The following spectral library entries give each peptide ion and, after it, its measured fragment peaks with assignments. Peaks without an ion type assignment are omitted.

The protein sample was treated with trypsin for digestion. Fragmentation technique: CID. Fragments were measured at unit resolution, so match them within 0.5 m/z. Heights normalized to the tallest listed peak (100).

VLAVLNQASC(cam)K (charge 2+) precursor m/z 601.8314
213.08  26 <b2>, 284.10  22 <b3>, 307.06  16 <y2>, 355.06  25 <a4>, 383.07  28 <b4>, 394.05  44 <y3>, 464.98  22 <y4>, 496.13  51 <b5>,
552.06  42 <y10++>, 592.38  100 <precursor-H2O++>, 707.08  57 <y6>, 809.30  17 <b8>, 820.16  68 <y7>, 821.18  27 <y7 M+1>, 990.24  42 <y9>, 991.15  25 <y9 M+1>,
1056.35  22 <b10>
Probability correct: 99%

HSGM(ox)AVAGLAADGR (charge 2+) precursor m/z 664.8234
225.07  19 <b2>, 231.97  31 <y2>, 347.01  8 <y3>, 489.01  8 <y5>, 581.02  7 <b6-H2O>, 598.97  13 <b6>, 655.43  100 <precursor-H2O++>, 659.11  7 <y7>,
730.11  22 <y8>, 1104.28  16 <y12>
Probability correct: 99%

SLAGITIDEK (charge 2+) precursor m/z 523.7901
173.01  40 <a2>, 201.09  33 <b2>, 272.06  39 <b3>, 311.02  9 <b4-H2O>, 329.15  9 <b4>, 391.00  11 <y3>, 423.83  34 <y8++>, 442.06  34 <b5>,
486.12  11 <y4-H2O>, 504.18  32 <y4>, 514.90  78 <precursor-H2O++>, 543.16  22 <b6>, 605.11  66 <y5>, 606.09  18 <y5 M+1>, 718.18  13 <y6>, 771.21  12 <b8>,
775.16  39 <y7>, 776.17  25 <y7 M+1>, 846.22  100 <y8>, 847.20  52 <y8 M+1>
Probability correct: 98%

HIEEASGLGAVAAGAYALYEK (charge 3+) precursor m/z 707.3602
439.08  52 <y3>, 440.04  11 <y3 M+1>, 483.15  9 <b10++>, 532.52  16 <b11++>, 552.03  15 <y4>, 553.05  7 <y4 M+1>, 568.21  40 <b12++>, 603.75  54 <b13++>,
623.25  17 <y5 or b14-H2O++>, 632.41  25 <b14++>, 667.87  30 <b15++>, 689.88  10 <y14-H2O++>, 749.32  30 <b16++>, 784.81  29 <b17++>, 786.09  14 <y6>, 832.26  11 <b18-H2O++>,
841.44  100 <b18++>, 857.18  9 <y7>, 914.15  38 <y8>, 915.15  20 <y8 M+1>, 922.79  19 <b19++>, 985.23  13 <y9>, 986.17  8 <y9 M+1>, 987.72  19 <b20++>,
1056.24  7 <y10>
Probability correct: 99%